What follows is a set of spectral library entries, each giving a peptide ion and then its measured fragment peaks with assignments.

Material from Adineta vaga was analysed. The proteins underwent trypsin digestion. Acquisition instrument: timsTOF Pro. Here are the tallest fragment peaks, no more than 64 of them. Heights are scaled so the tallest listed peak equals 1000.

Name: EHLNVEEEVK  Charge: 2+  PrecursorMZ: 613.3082
237.124:161
246.180:57 y2+
249.098:189 b2-H2O+
250.083:87
265.108:54
265.118:62
267.109:357 b2+
348.158:50
362.184:100 b3-H2O+
366.167:74
380.180:40
380.193:193 b3+
448.230:65
466.242:41 a4+
476.227:233 b4-H2O+
477.222:64
490.251:182
494.233:150 b4+
500.282:154
503.293:151
540.266:52 y9-NH3++
548.786:547 y9++
549.797:92
554.264:93
554.772:106
561.319:78
564.330:53
568.270:64
579.329:82
583.763:60
587.357:54
589.312:102
595.302:68
596.294:189
601.245:72
604.303:382 precursor-H2O++
605.793:188
605.832:54
607.322:140
608.328:171
619.292:375
674.321:40
674.382:136
675.342:223
719.339:42
723.352:45
732.367:1000 y6+
736.360:49
787.467:133
808.446:58
813.397:60
829.401:58 y7-NH3+
833.377:124 b7-H2O+
846.422:598 y7+
851.391:180 b7+
854.367:47
857.389:113
863.386:48
863.408:304
959.503:874 y8+
962.424:152 b8-H2O+
964.448:775
980.428:302 b8+
999.549:447
Reliability: confident, 99%

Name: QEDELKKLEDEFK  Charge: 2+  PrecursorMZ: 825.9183
248.161:21
294.181:48 y2+
356.110:24 b3-NH3+
365.191:49
367.139:27
374.122:30 internal EDE
405.216:62 y3-H2O+
423.225:79 y3+
460.737:22
484.171:27 b4-H2O+
485.151:103 b4-NH3+
502.182:41 b4+
538.248:105 y4+
565.795:28
587.267:37 a5+
587.329:27
587.785:21
598.239:27 b5-NH3+
598.321:25
611.315:25
615.265:72 b5+
617.267:32
639.850:50 y10++
667.298:43 y5+
687.848:33
697.867:46
704.338:26
711.408:25
712.877:26
713.385:30
725.348:22 b6-H2O+
730.349:40
738.865:51
743.862:45 b12-H2O++
752.874:88 b12++
753.390:37
753.867:46
756.409:25
761.880:65 y12++
762.368:35 y6-H2O+
770.406:26
780.381:126 y6+
807.907:37
808.403:93
808.904:114
816.912:644 precursor-H2O++
816.937:25
817.407:1000 precursor-NH3++
828.416:79
853.446:22 b7-H2O+
871.454:59 b7+
908.476:134 y7+
940.491:25
967.521:38 b8-NH3+
985.536:40
1000.051:26
1036.570:82 y8+
1037.565:114
1039.449:27
1113.576:23 b9+
1150.652:35
1168.600:22
1278.692:29 y10+
1382.664:22
Reliability: confident, 99%

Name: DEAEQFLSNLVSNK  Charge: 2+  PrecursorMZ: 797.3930
245.075:204 b2+
261.159:129 y2+
301.147:127
315.171:117
316.117:171 b3+
316.151:133
328.186:448
334.174:444
348.186:380 y3+
383.264:134
397.207:144
399.261:111
419.265:351
428.252:111 internal LSNL
433.245:265
445.154:120 b4+
446.160:179
447.262:712 y4+
448.260:163
476.253:169 internal QFLS
501.308:141
505.222:161
518.335:203
545.222:115 a5+
546.328:677
556.186:116 b5-NH3+
560.345:163 y5+
573.213:156 b5+
574.221:199
574.289:182
626.838:668
650.364:205
674.385:183 y6+
678.343:115
678.363:111
697.380:123
704.260:111
720.290:347 b6+
733.893:110
756.865:117
761.414:903 y7+
782.828:146
787.919:154
800.407:189
803.393:136
821.425:624
829.495:113
833.362:304 b7+
838.383:381
843.430:128
874.496:919 y8+
936.454:767
951.463:144
994.453:131
1001.558:111
1021.565:534 y9+
1049.530:1000
1066.495:255
1106.573:122
1115.591:169
1148.609:735
1150.593:110
1167.532:337
1253.672:127
Reliability: confident, 99%

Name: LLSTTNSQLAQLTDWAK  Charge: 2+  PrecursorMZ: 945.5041
313.188:176
314.207:104 b3+
359.198:89
385.208:113
397.245:212 b4-H2O+
404.175:85 internal STTN
404.230:230 y3+
412.258:74
455.191:81
456.179:93
480.281:99
497.347:84
499.292:85
516.303:78 b5+
519.256:442 y4+
525.340:118
604.295:111
612.336:131 b6-H2O+
613.331:75
619.267:109
620.302:954 y5+
630.346:150 b6+
645.325:102
653.342:141
681.355:82
682.341:85
696.329:107
714.347:111
715.329:77
716.342:68
717.381:186 b7+
732.355:127
733.387:741 y6+
738.881:88
766.426:69
790.398:69
810.406:99
814.406:79
814.908:95
823.413:108 y15-H2O++
823.908:241 y15-NH3++
827.430:141 b8-H2O+
828.425:198
832.421:301 y15++
844.422:79 y7-NH3+
845.434:297 b8+
861.448:822 y7+
889.459:144
910.422:83
915.902:110
924.904:147
927.490:310
932.481:1000 y8+
936.489:534 precursor-H2O++
941.500:153 b9-NH3+
958.519:167 b9+
980.580:124
1029.556:211 b10+
1045.569:494 y9+
1157.615:118 b11+
1166.611:68
1173.630:135 y10+
1260.655:231 y11+
1374.701:148 y12+
Reliability: confident, 99%

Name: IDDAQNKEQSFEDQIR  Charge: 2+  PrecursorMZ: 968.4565
266.150:204
337.155:200
344.141:162 b3+
395.219:200
416.265:527 y3+
447.226:216
456.180:168
496.254:162
526.263:186
531.292:665 y4+
543.241:414 b5+
607.243:184
612.268:182
622.261:275
640.822:182
660.334:208 y5+
674.263:483
696.299:186
697.837:210
715.318:190
744.341:166
746.685:190
753.374:176
761.866:255
785.380:224 b7+
788.869:200
796.330:186
796.881:164 y13++
807.401:588 y6+
807.421:162
830.752:374
851.866:180
854.401:954 y14++
894.433:315 y7+
895.439:441
896.397:331 b8-H2O+
897.429:228
903.402:220 y15-NH3++
903.416:186
907.943:168
912.423:352
914.420:202 b8+
917.412:164
934.876:194
940.328:192
947.012:224
951.936:170
952.362:176
959.909:168
959.941:1000 precursor-NH3++
960.386:168
960.475:198
960.898:299
960.957:214
961.813:240
1005.492:283
1022.488:396 y8+
1022.505:180
1023.517:190
1024.485:228 b9-H2O+
1042.474:412 b9+
1151.520:370 y9+
1151.554:190
1364.549:174
Reliability: confident, 99%